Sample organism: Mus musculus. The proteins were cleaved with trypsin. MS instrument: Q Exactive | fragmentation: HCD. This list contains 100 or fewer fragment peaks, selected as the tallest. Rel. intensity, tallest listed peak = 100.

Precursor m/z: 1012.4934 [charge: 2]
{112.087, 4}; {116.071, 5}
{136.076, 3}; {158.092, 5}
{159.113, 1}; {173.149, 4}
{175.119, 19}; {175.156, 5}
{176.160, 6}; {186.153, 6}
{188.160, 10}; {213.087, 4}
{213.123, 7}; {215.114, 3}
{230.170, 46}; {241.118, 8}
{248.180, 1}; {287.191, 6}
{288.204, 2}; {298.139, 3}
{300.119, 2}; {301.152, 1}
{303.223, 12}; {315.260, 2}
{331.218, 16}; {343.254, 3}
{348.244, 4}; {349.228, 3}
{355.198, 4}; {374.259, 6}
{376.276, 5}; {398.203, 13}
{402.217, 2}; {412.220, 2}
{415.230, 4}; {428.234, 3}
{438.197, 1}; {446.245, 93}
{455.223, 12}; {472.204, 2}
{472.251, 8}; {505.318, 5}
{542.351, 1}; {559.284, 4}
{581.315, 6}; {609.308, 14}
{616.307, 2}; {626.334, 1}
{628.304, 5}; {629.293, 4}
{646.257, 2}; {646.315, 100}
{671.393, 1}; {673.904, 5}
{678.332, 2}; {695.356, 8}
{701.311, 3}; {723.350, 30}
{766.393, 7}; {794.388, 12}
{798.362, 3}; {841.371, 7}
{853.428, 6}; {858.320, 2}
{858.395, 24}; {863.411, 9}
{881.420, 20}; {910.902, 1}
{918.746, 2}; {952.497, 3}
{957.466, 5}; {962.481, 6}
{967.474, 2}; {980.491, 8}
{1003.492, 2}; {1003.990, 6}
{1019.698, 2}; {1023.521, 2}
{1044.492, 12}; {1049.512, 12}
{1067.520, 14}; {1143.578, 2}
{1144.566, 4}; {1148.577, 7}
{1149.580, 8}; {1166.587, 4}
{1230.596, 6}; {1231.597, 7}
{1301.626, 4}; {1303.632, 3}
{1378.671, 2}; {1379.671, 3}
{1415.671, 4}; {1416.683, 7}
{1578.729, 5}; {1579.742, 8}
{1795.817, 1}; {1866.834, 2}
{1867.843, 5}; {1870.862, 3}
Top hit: (tmt)-TDYNASVSVPDSSGPE(me)R
Certainty: 90%
Elemental formula: C82[13C]4H135N22[15N]O33
Calculated monoisotopic mass: 2022.9697 Da
Precursor mass error: +1.2 ppm
Matched intensity: 81%
Measured neutral mass: 2022.972 Da
Residues whose order the peaks leave open: P10-D11, P15-E16
Fragment annotation: y1 = 175.119, y3 = 415.230, y4 = 472.251, y5 = 559.284, y6 = 646.315, y8 = 858.395, y9 = 957.466, y10 = 1044.492, y12 = 1230.596, y13 = 1301.626, y14 = 1415.671, y15 = 1578.729, b1 = 331.218, b2 = 446.245, b3 = 609.308, b4 = 723.350, b5 = 794.388, b6 = 881.420, b7 = 980.491, b8 = 1067.520, b9 = 1166.587, b11 = 1378.671, y1-NH3 = 158.092, y2-NH3 = 301.152, y3-NH3 = 398.203, y4-NH3 = 455.223, y6-H2O = 628.304, y6-NH3 = 629.293, y8-NH3 = 841.371, b2-H2O = 428.234, b6-H2O = 863.411, b7-H2O = 962.481, b8-H2O = 1049.512, b9-H2O = 1148.577, a1 = 303.223, a3 = 581.315, a4 = 695.356, a5 = 766.393, a6 = 853.428, a7 = 952.497, precursor-H2O^2 = 1003.492, internal-PD = 213.087, internal-PE(me)-CO = 213.123, internal-PE(me) = 241.118, internal-GPE(me) = 298.139, internal-PDS = 300.119, Imm-R-NH3 = 112.087, Imm-Y = 136.076, cleaved tag = 230.170, b9-H2O M+1 = 1149.580, y12 M+1 = 1231.597, y14 M+1 = 1416.683, y15 M+1 = 1579.742